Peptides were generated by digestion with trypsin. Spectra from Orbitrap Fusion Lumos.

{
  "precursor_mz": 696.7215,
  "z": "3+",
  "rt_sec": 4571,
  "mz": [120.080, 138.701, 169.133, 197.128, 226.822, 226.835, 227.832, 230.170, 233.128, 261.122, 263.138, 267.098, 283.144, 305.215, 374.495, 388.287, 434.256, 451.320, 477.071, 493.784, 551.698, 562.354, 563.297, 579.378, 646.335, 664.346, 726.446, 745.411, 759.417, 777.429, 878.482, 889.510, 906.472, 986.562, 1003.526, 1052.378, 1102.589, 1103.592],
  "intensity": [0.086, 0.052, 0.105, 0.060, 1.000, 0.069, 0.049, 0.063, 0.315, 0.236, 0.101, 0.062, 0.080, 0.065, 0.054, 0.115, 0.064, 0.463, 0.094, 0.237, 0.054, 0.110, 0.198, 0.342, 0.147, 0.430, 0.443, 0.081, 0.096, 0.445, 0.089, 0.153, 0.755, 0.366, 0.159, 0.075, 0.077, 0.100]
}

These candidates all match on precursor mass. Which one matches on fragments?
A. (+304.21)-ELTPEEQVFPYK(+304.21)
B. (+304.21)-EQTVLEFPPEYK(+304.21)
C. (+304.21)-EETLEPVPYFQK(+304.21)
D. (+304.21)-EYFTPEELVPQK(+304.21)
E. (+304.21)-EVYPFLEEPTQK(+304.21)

C, sequence (+304.21)-EETLEPVPYFQK(+304.21). A count of matched b and y ions gives 3 for A, 2 for B, 13 for C, 3 for D and 3 for E.

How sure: 0.99
Matched peaks: 120.080 = immonium F | 169.133 = PV-CO internal | 197.128 = PV internal | 233.128 = PY-CO internal | 261.122 = PY internal | 305.215 = cleaved tag | 434.256 = b1 | 451.320 = y1 | 493.784 = y5++ | 562.354 = y2-NH3 | 563.297 = b2 | 579.378 = y2 | 646.335 = b3-H2O | 664.346 = b3 | 726.446 = y3 | 759.417 = b4-H2O | 777.429 = b4 | 878.482 = a5 | 889.510 = y4 | 906.472 = b5 | 986.562 = y5 | 1003.526 = b6 | 1102.589 = b7 | 1103.592 = b7 iso1